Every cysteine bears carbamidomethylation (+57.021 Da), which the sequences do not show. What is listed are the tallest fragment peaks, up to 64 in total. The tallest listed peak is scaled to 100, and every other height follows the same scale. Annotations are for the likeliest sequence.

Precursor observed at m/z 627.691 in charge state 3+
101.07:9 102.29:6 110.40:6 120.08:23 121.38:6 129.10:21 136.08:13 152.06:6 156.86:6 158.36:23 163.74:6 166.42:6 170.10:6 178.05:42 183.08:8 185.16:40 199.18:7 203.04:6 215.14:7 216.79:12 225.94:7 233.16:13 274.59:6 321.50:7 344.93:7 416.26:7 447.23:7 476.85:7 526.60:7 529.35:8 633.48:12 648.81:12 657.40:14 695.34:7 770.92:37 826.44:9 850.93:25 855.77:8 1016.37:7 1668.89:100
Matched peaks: 416.26 is y4+, 529.35 is y5+ +I, 657.40 is y7+ +GA, 770.92 is y15++, 1668.89 is y16+ +Q, 826.44 is y16-NH3++, 185.16 is a2+, 101.07 is imm(Q)
Suggested sequence: IVQDADRLEALGAIGLAR, 0.90
PTMs: none | Calculated monoisotopic mass: 1880.0480 Da | Intensity explained: 40% | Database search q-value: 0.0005 | Protein: Uncharacterized protein YedJ (yedJ, P46144) | Position in protein: 122-139 | Protein's organism: Escherichia coli | Neutral mass: 1880.051 Da | Order not fixed by the main ion series: I1-V2, D4-L11, G12-A13, G15-R18

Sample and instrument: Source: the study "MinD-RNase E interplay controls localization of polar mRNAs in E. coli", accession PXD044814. Derived from Escherichia coli. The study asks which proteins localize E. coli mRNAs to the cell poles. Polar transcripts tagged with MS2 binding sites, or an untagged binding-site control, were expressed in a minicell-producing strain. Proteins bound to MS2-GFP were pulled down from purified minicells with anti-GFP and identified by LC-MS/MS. The sample: strain: chi1488 (minicell-producing); material: minicells (cell poles); extract: anti-GFP pull-down of MS2-GFP-bound RNA, on-bead tryptic digest. Proteins were digested with trypsin. Which instrument? Q Exactive Plus. Fragments with a clear isotope pattern were recalculated as singly charged ions.